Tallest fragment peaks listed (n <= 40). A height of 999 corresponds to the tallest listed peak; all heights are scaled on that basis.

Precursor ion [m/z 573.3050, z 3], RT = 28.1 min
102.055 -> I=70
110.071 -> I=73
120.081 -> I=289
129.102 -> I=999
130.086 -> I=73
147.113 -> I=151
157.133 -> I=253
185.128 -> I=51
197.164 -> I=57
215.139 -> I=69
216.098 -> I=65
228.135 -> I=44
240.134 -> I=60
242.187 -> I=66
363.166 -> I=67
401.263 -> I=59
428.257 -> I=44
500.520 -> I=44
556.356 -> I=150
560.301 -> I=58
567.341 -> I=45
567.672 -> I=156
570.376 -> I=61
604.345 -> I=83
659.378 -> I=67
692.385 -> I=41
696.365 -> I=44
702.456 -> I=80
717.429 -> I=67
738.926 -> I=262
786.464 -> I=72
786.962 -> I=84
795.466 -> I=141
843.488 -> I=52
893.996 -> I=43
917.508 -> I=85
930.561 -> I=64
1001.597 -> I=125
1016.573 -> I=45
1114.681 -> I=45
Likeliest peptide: GAVVNASEFGMVPGVRK
Confidence in the match: 90%
PTMs: none | Theoretical neutral mass: 1716.8981 Da | Mass error: -2.9 ppm | Share of listed intensity explained: 45% | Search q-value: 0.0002 | From protein: Alpha-1,3-galactosidase B (glaB, B2UNU8) | Taxon: Akkermansia muciniphila | Precursor neutral mass: 1716.893 Da | Residues whose order the peaks leave open: G1-V3, N5-S7, E8-F9, M11-V12, P13-R16
Annotation: 102.055 (Imm-E), 120.081 (Imm-F), 129.102 (y1-H2O), 130.086 (y1-NH3), 147.113 (y1), 228.135 (b3), 556.356 (y5), 560.301 (y10^2), 696.365 (y13^2), 786.464 (y7), 843.488 (y8)
Looks chimeric with: KISQFIAEVKGELKK (3+, m/z 573.35): 242.187 (b2), 604.345 (b5), 717.429 (b6), 917.508 (b8), 930.561 (y8), 1001.597 (y9), 1016.573 (b9), 1114.681 (y10)

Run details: Source organism: Akkermansia muciniphila ATCC BAA-835. enzyme=trypsin. Which instrument and fragmentation? Orbitrap Exploris 480 and HCD.